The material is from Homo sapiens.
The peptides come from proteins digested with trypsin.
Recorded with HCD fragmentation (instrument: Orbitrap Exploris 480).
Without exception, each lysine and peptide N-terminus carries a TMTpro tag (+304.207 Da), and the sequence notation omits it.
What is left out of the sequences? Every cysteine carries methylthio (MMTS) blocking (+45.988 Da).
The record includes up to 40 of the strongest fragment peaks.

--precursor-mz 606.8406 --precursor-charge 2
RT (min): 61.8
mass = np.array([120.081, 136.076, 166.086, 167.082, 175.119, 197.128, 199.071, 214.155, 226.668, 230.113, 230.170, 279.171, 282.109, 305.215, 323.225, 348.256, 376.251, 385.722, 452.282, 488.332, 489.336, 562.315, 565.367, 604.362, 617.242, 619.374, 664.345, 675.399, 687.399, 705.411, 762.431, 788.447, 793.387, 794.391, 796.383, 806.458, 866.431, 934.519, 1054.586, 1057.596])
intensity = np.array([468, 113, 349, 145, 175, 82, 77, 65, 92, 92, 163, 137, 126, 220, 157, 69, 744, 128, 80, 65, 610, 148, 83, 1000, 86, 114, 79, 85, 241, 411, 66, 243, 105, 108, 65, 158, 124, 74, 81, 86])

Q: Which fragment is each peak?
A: {"166.086": "y1", "279.171": "y2", "376.251": "b1", "489.336": "b2", "604.362": "b3", "705.411": "b4", "806.458": "b5", "934.519": "b6", "687.399": "b4-H2O", "788.447": "b5-H2O", "348.256": "a1", "230.113": "internal TQ", "120.081": "imm(F)", "305.215": "intact tag"}

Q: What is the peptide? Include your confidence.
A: AIDTTQLF [0.99]

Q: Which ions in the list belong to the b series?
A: b1, b2, b3, b4, b5 and b6.

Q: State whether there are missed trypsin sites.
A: No.

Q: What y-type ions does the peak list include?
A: y1 and y2.

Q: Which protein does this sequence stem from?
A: Phosphoenolpyruvate carboxykinase [GTP], mitochondrial (PCK2, Q16822), residues 589 to 596.